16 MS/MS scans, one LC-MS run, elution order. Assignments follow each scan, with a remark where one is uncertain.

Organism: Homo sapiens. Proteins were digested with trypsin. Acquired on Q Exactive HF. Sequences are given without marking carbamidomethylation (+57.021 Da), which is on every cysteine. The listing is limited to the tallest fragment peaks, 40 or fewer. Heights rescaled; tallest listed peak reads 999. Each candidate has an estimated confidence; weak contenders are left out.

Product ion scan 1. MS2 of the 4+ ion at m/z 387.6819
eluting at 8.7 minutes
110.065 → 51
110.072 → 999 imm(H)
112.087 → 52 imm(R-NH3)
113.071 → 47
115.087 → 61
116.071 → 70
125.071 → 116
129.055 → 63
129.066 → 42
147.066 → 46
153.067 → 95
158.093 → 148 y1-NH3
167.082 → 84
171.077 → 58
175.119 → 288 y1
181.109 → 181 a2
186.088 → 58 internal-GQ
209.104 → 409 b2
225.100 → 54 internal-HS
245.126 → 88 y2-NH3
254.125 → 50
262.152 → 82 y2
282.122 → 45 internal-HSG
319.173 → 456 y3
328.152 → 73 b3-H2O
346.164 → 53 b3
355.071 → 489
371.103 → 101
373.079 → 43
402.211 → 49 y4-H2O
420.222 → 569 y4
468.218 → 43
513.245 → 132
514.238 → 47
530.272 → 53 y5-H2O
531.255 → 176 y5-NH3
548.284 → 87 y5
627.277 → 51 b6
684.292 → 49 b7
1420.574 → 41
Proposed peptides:
  HAHSGHGQSTQTGSR, 99%

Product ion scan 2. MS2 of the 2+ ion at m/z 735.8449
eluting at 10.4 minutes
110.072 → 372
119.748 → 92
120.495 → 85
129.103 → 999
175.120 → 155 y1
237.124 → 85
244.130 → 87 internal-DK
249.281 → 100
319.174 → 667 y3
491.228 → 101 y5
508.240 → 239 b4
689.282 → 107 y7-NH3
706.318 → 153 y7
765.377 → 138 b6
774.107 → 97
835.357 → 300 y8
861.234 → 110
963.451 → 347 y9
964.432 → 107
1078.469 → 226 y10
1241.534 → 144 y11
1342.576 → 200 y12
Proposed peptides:
  KTYDKEQSGDGSR, 99%

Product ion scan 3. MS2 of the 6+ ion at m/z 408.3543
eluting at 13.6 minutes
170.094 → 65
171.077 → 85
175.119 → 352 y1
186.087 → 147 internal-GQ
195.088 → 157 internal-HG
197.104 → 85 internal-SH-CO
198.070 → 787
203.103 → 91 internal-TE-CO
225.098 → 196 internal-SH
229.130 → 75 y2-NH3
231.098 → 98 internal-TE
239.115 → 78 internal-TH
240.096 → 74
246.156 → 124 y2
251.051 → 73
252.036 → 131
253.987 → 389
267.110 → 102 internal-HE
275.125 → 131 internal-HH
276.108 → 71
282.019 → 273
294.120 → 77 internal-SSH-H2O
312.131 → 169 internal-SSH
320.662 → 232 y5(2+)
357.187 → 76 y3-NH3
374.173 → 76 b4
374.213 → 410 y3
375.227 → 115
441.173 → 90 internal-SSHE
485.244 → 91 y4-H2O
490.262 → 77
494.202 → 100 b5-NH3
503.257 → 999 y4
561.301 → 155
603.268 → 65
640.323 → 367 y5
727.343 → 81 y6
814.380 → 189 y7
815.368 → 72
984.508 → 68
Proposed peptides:
  QSGTHHTESSSHGQAVSSHEQAR, 90%

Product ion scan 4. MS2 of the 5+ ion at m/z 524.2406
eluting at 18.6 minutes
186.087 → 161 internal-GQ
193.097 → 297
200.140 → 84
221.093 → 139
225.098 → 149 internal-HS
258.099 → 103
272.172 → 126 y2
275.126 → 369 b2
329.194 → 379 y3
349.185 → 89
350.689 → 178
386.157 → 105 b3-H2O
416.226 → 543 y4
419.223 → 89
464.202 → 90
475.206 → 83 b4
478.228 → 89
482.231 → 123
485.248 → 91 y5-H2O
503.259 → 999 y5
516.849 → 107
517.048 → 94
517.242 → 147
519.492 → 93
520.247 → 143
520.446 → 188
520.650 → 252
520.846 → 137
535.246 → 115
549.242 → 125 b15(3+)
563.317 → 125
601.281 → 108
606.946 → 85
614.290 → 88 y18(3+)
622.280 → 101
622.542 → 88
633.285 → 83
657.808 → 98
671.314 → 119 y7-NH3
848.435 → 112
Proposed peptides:
  HHEASSQADSSRHSQVGQGQSSGPR, 90%

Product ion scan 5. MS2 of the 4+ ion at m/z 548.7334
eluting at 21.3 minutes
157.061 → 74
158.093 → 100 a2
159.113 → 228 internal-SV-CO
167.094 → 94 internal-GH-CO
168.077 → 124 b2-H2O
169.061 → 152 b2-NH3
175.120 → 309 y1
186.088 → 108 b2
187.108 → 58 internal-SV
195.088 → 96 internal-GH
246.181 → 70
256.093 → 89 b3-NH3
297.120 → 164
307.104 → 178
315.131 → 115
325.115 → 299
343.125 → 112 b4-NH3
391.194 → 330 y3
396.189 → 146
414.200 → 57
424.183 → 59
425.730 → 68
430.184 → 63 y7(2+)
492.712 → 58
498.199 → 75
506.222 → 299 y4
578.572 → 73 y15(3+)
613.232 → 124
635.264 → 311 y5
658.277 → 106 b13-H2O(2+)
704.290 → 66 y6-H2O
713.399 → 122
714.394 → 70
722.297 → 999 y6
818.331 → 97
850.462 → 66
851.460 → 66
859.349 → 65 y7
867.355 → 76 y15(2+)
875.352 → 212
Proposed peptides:
  QGSSVSQDRDSEGHSEDSER, 90%

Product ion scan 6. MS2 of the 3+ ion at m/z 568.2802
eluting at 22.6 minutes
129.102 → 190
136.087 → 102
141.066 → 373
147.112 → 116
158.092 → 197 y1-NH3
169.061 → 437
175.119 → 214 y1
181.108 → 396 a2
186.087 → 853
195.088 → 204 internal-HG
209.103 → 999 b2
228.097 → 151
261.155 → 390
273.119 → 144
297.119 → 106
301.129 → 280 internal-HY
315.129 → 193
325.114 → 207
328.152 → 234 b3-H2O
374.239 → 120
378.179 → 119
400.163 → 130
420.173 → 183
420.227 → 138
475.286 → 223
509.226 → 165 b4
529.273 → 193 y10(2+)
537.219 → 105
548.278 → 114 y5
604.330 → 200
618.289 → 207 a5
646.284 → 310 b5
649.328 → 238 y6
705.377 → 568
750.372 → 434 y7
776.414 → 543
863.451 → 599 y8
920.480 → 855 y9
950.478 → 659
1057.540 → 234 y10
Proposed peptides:
  HAHYHHGLTTQTGSR, 90%

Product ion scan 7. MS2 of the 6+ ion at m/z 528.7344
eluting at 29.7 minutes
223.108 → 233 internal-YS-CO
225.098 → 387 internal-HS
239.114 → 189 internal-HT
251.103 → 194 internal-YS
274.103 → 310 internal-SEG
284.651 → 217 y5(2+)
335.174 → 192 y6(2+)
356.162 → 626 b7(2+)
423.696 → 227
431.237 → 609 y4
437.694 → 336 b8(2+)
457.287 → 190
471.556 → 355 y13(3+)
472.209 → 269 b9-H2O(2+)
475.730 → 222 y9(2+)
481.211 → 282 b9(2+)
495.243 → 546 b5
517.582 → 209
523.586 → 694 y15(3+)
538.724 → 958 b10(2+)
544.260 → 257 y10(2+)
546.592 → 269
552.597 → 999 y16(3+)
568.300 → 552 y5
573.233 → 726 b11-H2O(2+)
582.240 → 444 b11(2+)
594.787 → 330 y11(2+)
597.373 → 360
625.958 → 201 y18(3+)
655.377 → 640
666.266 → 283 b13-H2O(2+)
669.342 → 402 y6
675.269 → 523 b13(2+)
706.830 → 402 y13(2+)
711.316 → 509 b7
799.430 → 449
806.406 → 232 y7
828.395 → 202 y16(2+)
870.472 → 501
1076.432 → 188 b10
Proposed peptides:
  RGSGHSEYSDSEGYSGVSHTHSGHTHGQAR, 99%

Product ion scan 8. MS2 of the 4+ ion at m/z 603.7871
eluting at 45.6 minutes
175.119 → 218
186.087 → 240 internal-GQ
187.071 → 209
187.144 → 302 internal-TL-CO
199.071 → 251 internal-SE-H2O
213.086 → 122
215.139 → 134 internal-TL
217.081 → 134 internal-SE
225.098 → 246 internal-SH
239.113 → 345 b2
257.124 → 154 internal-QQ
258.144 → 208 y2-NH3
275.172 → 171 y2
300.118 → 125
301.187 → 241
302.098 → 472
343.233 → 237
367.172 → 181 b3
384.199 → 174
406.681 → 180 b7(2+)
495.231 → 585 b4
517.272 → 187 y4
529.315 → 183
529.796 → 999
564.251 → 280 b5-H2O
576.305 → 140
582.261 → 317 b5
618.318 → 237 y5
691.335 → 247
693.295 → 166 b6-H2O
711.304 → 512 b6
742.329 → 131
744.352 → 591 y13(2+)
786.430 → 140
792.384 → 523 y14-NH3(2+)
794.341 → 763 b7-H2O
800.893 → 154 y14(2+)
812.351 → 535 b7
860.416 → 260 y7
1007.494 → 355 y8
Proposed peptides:
  HTQQSETLGQASHFNQTNQQK, 99%

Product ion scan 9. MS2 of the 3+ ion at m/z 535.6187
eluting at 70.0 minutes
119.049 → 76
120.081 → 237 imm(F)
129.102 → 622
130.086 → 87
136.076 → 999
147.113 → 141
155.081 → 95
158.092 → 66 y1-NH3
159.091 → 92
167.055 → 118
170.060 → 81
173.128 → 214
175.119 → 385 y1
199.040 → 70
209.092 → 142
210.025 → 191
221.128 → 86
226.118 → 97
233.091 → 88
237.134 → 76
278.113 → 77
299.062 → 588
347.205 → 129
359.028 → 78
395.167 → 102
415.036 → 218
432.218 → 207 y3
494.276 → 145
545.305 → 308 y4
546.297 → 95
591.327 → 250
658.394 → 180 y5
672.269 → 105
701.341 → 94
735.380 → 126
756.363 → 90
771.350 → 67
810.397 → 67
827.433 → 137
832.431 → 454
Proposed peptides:
  KFREEEQLLQER, 90%
Another precursor seems to contribute: YNEQHVPGSPFTAR [z=3] - b2 at 278.113 | y3 at 347.205 | y5 at 591.327 | b5 at 672.269 | y7 at 735.380 | y8 at 832.431

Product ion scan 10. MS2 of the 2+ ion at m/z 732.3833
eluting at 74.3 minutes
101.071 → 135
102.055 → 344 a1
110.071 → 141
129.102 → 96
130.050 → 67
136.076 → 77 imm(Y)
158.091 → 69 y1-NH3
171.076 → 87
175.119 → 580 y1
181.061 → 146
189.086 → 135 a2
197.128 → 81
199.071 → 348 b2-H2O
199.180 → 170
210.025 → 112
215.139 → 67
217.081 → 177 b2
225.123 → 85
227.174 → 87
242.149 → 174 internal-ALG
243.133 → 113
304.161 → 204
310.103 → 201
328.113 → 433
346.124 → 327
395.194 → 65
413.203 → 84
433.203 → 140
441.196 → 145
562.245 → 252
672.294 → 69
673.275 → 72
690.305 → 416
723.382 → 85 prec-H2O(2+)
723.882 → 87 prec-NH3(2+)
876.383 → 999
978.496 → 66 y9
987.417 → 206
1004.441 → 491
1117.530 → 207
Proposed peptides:
  ESLRGEALGVYNR, 90%
Another precursor seems to contribute: ESELQWQEEER [z=2] - y2 at 304.161 | b3 at 346.124 | y3 at 433.203 | y4 at 562.245 | y5 at 690.305 | y6 at 876.383 | y7 at 1004.441 | y8 at 1117.530

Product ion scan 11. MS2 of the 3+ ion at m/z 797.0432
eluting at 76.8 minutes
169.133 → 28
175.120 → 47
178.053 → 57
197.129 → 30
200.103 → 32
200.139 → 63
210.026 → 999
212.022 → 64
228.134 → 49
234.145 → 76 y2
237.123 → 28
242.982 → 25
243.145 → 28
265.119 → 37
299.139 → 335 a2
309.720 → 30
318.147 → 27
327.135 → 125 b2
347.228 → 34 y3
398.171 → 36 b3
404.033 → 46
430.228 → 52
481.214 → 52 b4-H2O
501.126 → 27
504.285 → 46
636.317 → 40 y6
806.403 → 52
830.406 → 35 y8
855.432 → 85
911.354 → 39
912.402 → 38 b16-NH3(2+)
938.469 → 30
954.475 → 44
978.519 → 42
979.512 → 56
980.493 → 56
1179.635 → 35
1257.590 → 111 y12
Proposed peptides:
  YYATYINKDPGLCGHSSDISK, 90%

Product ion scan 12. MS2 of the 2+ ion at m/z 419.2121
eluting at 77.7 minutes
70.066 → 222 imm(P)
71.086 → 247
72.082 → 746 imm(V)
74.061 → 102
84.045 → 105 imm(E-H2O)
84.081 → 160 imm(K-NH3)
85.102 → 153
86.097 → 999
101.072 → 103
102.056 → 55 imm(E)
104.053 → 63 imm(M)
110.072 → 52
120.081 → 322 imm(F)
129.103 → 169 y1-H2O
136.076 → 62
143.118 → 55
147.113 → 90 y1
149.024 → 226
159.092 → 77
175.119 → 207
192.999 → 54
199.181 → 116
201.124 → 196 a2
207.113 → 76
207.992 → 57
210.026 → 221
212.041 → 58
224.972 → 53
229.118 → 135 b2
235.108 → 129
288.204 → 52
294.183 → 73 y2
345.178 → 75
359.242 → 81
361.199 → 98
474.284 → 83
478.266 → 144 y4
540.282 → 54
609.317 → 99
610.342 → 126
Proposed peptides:
  VEMPSFK, 99%

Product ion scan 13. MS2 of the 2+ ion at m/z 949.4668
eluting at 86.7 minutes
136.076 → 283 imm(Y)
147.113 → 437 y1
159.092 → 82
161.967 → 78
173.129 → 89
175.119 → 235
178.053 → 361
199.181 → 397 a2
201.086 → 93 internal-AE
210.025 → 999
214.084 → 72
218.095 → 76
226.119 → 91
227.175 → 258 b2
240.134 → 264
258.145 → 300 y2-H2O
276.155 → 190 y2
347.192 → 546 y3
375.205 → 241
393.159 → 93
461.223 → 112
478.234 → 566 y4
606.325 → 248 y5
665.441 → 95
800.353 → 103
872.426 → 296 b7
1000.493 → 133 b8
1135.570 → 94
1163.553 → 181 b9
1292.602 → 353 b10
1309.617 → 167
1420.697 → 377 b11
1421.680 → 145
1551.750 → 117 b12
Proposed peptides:
  ILNEMRDQYEKMAEK, 90%

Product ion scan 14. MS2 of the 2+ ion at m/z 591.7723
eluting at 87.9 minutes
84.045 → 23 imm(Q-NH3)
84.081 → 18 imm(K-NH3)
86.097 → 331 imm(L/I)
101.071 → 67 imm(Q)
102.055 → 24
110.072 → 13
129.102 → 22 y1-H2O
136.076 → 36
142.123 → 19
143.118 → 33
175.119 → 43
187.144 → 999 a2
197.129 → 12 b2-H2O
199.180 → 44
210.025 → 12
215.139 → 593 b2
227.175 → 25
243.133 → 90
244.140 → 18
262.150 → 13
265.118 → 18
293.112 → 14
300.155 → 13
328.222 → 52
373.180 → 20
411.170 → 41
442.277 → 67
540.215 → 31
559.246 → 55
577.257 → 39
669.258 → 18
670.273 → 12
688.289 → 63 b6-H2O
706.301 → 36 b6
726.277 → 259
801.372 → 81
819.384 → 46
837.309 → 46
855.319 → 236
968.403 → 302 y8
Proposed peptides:
  TIQTM(ox)DQSDK, 60%

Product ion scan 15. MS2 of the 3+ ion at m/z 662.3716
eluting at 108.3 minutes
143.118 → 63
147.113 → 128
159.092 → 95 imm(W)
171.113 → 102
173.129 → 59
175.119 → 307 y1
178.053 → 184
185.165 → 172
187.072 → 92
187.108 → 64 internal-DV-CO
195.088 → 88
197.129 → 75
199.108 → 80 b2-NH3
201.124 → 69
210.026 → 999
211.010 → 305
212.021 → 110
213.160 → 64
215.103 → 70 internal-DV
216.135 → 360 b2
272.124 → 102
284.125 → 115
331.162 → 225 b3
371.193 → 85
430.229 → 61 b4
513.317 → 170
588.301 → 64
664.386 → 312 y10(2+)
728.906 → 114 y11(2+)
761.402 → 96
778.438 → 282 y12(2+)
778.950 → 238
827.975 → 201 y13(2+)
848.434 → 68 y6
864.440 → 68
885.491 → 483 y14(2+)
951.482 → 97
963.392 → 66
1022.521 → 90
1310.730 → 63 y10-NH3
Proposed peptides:
  SKDVVEPLLRPQWYVR, 90%

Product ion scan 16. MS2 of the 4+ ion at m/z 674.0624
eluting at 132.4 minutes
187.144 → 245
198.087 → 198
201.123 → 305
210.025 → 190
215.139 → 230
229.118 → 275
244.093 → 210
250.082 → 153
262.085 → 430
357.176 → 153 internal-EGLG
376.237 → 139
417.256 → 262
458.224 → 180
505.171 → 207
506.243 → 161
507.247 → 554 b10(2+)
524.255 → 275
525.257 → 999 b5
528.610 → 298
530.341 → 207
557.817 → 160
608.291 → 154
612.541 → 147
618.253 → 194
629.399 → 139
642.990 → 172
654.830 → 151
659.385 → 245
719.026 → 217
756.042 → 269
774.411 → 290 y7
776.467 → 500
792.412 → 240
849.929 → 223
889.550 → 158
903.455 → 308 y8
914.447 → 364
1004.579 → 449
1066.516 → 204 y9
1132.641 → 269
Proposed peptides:
  LPEQGSSSRAEDSPEGYEKEGLGDR, 60%